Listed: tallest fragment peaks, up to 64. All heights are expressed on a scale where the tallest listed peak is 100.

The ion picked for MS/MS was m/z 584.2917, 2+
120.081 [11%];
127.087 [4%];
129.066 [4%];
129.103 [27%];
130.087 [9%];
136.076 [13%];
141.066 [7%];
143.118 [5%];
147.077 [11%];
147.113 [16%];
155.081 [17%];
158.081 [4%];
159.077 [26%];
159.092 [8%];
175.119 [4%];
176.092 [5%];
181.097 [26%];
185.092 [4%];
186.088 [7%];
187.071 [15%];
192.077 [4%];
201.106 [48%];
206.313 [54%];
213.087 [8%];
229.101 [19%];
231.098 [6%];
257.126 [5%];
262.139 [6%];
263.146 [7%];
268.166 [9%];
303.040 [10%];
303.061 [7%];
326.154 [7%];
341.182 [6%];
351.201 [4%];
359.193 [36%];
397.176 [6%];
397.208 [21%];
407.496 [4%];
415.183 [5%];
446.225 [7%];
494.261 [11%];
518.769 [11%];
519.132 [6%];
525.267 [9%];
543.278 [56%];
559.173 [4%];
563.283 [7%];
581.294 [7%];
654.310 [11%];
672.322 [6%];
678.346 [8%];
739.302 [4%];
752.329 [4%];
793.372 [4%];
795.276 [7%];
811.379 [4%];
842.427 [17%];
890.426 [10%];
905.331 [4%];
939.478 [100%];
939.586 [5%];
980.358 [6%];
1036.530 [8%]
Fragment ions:
147.113,y1
262.139,y2
359.193,y3
446.225,y4
543.278,y5
672.322,y6
842.427,y8
939.478,y9
1036.530,y10
518.769,y10²⁺
229.101,b2
326.154,b3
129.103,y1-H2O
130.087,y1-NH3
341.182,y3-H2O
525.267,y5-H2O
654.310,y6-H2O
201.106,a2
127.087,internal-PG-CO
155.081,internal-PG
185.092,internal-PS
213.087,internal-PD
268.166,internal-PGI
397.208,internal-PGIE
494.261,internal-PPGIE
581.294,internal-PGIEPS
Assignment: MPPGIEPSPDK
Reliability: 99%
Theoretical neutral mass: 1166.5642 Da
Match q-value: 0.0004
Protein match: Catalase (CAT, P00432)
Position in protein: 339-349
Protein's organism: Bos taurus
Observed mass: 1166.569 Da
Cleavage: one end was not made by the enzyme

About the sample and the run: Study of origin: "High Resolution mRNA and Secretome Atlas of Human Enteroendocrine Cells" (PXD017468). Species sampled: Homo sapiens. Conditions of this sample: material: organoid conditioned medium; treatment: forskolin; dose: 10 µM; time: 24 h secretion after 5 days differentiation; extract: 10 kDa filtrate, endogenous peptides. The sample was digested using trypsin. Data were collected with HCD fragmentation on Q Exactive HF.